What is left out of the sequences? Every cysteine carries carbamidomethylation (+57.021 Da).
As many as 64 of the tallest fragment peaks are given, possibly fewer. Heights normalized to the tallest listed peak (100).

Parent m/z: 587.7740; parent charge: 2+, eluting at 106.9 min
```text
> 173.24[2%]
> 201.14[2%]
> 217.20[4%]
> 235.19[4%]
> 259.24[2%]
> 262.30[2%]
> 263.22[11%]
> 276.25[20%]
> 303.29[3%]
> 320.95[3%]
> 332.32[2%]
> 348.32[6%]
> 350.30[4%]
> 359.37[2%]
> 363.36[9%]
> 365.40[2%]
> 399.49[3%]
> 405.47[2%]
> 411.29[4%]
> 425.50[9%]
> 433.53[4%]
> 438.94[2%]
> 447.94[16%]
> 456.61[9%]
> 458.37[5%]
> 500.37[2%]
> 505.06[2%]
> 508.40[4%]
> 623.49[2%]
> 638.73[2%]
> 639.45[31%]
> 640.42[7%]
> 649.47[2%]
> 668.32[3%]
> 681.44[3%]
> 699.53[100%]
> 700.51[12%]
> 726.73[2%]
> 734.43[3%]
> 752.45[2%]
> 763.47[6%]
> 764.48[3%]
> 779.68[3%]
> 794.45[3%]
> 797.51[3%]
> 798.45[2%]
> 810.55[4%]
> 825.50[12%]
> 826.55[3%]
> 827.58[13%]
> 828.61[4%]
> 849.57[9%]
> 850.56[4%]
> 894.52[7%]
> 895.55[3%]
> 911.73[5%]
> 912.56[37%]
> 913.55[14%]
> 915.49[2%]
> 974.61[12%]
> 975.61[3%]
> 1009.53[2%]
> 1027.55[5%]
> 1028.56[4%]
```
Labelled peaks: 262.30 (y2); 363.36 (y3); 639.45 (y5); 825.50 (y6); 912.56 (y7); 1027.55 (y8); 263.22 (b2); 350.30 (b3); 699.53 (b5); 913.55 (b7); 1028.56 (b8); 458.37 (y4-18); 894.52 (y7-18); 447.94 (y7-18^2); 1009.53 (y8-18); 332.32 (b3-18); 681.44 (b5-18); 794.45 (b6-18); 235.19 (a2); 640.42 (y5 iso1); 700.51 (b5 iso1); 826.55 (y6 iso1)
What it could be:
1) FDSWYLTDK (confidence 99%)
Modified residues: none | Chemical formula: C56H75N11O17 | Calculated mass: 1173.5342 Da | Precursor mass error: -0.7 ppm | Share of listed intensity explained: 61%

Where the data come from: The sample: organism: Bdellovibrio bacteriovorus; material: cells; extract: sucrose gradient top fraction (soluble cytosolic proteins); method: LTQ Orbitrap Velos, CID, 120 min stepped gradient. Digestion protease: trypsin. The method of fragmentation was CID. Fragment tolerance: 0.5 m/z.